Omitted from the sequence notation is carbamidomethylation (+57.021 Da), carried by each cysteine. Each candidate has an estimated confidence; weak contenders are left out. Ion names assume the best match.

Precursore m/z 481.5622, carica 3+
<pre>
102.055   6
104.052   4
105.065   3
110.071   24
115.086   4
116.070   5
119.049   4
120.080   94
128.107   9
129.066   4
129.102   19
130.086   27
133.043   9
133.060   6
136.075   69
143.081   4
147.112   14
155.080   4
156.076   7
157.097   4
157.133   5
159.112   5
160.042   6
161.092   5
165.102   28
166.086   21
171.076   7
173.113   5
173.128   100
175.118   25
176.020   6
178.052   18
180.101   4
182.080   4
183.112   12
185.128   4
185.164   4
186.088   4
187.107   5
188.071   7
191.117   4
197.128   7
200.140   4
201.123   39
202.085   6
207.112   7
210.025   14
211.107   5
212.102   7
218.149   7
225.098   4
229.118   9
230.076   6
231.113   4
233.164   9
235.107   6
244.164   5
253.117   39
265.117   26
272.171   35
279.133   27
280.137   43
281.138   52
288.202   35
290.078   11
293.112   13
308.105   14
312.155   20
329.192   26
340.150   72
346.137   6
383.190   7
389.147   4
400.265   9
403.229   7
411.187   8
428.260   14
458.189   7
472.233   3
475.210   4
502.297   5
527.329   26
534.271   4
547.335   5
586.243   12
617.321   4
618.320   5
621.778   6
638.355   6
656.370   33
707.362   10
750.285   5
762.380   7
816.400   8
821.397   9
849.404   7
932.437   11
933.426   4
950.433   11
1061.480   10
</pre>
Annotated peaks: 173.128 (a2); 120.080 (immonium F); 136.075 (immonium Y); 201.123 (b2); 272.171 (y2); 175.118 (y1); 183.112 (b2-H2O); 932.437 (y7-H2O); 1061.480 (y8-H2O); 707.362 (y5); 133.043 (immonium C(cam)); 400.265 (y3); 102.055 (immonium E); 621.778 (y9²⁺); 547.335 (y4); 933.426 (y7-NH3)
Call: SIYEENCFKPR
Certainty: secure, 98%
Mods: only the fixed ones | Formula: C63H95N17O20S | Bond coverage: 6 of 10 | Species: Mus musculus | Observed mass: 1441.665 Da | Specificity: one end was not made by the enzyme

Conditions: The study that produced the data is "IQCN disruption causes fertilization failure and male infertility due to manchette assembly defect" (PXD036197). Sample species: Mus musculus. Experimental condition: strain: C57BL/6J; material: testis; time: 8 weeks of age; extract: calmodulin immunoprecipitation eluate. The protein sample was treated with trypsin for digestion. For these measurements the instrument was Q Exactive HF. Charge deconvolution was applied to those fragments whose charge was readable.